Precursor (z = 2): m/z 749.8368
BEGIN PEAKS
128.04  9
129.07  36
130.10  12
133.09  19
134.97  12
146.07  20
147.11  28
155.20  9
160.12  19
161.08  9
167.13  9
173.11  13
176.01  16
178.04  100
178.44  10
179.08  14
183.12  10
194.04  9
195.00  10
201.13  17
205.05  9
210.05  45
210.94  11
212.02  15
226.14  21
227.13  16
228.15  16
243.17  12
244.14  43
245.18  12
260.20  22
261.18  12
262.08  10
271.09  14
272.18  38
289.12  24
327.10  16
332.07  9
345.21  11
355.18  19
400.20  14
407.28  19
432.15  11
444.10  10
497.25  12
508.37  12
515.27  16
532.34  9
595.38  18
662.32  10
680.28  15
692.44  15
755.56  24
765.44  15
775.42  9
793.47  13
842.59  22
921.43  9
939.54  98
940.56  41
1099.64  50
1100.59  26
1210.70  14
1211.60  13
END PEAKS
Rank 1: N[Deamidated]GVQC[Carbamidomethyl]PSC[Carbamidomethyl]STFLK
ID confidence: 98%
Bonds covered: 12 of 12
Measured neutral mass: 1497.659 Da
Residues whose order the peaks leave open: none
Fragment assignments:
BEGIN PEAKS
128.04  9 unassigned
129.07  36 y1-H2O
130.10  12 unassigned
133.09  19 unassigned
134.97  12 unassigned
146.07  20 unassigned
147.11  28 y1
155.20  9 unassigned
160.12  19 unassigned
161.08  9 unassigned
167.13  9 unassigned
173.11  13 b2
176.01  16 unassigned
178.04  100 unassigned
178.44  10 unassigned
179.08  14 unassigned
183.12  10 unassigned
194.04  9 unassigned
195.00  10 unassigned
201.13  17 unassigned
205.05  9 unassigned
210.05  45 unassigned
210.94  11 unassigned
212.02  15 unassigned
226.14  21 unassigned
227.13  16 unassigned
228.15  16 unassigned
243.17  12 y2-NH3
244.14  43 a3
245.18  12 unassigned
260.20  22 y2
261.18  12 unassigned
262.08  10 unassigned
271.09  14 unassigned
272.18  38 b3
289.12  24 unassigned
327.10  16 unassigned
332.07  9 unassigned
345.21  11 unassigned
355.18  19 unassigned
400.20  14 b4
407.28  19 y3
432.15  11 unassigned
444.10  10 unassigned
497.25  12 unassigned
508.37  12 y4
515.27  16 unassigned
532.34  9 a5
595.38  18 y5
662.32  10 unassigned
680.28  15 unassigned
692.44  15 y12^2
755.56  24 y6
765.44  15 unassigned
775.42  9 unassigned
793.47  13 unassigned
842.59  22 y7
921.43  9 unassigned
939.54  98 y8
940.56  41 y8 isotope
1099.64  50 y9
1100.59  26 y9 isotope
1210.70  14 unassigned
1211.60  13 unassigned
END PEAKS

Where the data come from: Proteins were digested with trypsin. Fragmentation was done with HCD. Fragment tolerance: 0.5 m/z.